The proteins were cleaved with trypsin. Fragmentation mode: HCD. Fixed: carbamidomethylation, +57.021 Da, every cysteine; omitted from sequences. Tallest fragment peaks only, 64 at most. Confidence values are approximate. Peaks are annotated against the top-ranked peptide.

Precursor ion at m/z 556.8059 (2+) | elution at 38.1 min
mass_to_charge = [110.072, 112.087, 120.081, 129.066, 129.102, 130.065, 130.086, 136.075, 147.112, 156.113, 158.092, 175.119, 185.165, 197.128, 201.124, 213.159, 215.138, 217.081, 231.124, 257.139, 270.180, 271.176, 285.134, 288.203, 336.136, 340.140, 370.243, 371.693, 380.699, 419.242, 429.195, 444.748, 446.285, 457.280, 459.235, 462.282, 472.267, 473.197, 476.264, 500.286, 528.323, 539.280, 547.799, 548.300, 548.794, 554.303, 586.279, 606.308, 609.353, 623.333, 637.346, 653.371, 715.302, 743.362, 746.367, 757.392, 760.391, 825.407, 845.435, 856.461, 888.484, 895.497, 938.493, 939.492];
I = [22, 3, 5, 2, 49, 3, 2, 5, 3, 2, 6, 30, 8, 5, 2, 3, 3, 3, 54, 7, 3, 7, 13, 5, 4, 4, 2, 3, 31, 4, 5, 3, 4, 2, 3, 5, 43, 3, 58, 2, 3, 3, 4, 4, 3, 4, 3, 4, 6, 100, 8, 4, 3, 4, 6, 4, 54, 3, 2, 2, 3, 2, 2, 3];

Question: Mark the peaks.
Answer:
mz,ion
175.119,y1 +R
288.203,y2 +L
419.242,y3 +M
476.264,y4 +G
623.333,y5 +F
760.391,y6 +H
380.699,y6^2+
888.484,y7 +K
444.748,y7^2+
637.346,b5
825.407,b7 +GM
938.493,b8 +L
158.092,y1-NH3
271.176,y2-NH3
459.235,y4-NH3
606.308,y5-NH3
743.362,y6-NH3
472.267,b4-H2O
197.128,a2
609.353,a5
547.799,parent-H2O^2+
257.139,int. HF-CO
285.134,int. HF
336.136,int. FGM
473.197,int. HFGM
110.072,imm H
112.087,imm R-NH3
120.081,imm F
548.300,parent-H2O^2+ 13C
939.492,b8 13C

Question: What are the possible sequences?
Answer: [-17.0265]-QIKHFGMLR, probability 99%

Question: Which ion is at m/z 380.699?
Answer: Peak m/z 380.699 -> y6^2+: the last 6 residues (HFGMLR), charge 2+.

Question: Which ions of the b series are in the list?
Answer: b5, b7 and b8.